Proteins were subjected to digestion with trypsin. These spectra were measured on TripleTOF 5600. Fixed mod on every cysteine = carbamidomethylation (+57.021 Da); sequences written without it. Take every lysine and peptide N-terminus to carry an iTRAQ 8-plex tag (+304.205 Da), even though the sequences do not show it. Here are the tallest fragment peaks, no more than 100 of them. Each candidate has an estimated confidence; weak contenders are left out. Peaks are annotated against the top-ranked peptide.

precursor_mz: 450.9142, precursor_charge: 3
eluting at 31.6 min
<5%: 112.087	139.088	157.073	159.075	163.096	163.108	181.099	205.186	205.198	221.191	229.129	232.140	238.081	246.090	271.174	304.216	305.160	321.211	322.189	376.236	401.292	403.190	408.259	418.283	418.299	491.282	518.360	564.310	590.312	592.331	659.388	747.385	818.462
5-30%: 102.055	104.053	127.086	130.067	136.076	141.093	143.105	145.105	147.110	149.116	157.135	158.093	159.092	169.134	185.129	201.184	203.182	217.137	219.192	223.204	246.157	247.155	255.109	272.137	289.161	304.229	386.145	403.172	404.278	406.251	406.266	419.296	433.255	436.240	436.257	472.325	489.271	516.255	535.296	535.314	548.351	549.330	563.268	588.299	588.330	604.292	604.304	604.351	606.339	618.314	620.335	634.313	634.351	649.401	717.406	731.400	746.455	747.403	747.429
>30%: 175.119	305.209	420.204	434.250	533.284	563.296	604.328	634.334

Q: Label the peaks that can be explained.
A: 175.119 = y1 +R | 289.161 = y2 +N | 420.204 = y3 +M | 533.284 = y4 +L | 604.328 = y5 +A | 717.406 = y6 +L | 434.250 = b1 +E | 563.296 = b2 +E | 634.334 = b3 +A | 747.429 = b4 +L | 818.462 = b5 +A | 158.093 = y1-NH3 | 272.137 = y2-NH3 | 403.172 = y3-NH3 | 516.255 = y4-NH3 | 406.266 = a1 | 535.296 = a2 | 606.339 = a3 | 157.135 = int. AL-CO | 185.129 = int. AL | 246.090 = int. MN | 102.055 = E immonium | 104.053 = M immonium | 112.087 = R-NH3 immonium | 305.209 = tag ion

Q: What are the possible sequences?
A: EEALALMNR
Match confidence: 99%

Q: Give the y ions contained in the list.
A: y1, y2, y3, y4, y5 and y6.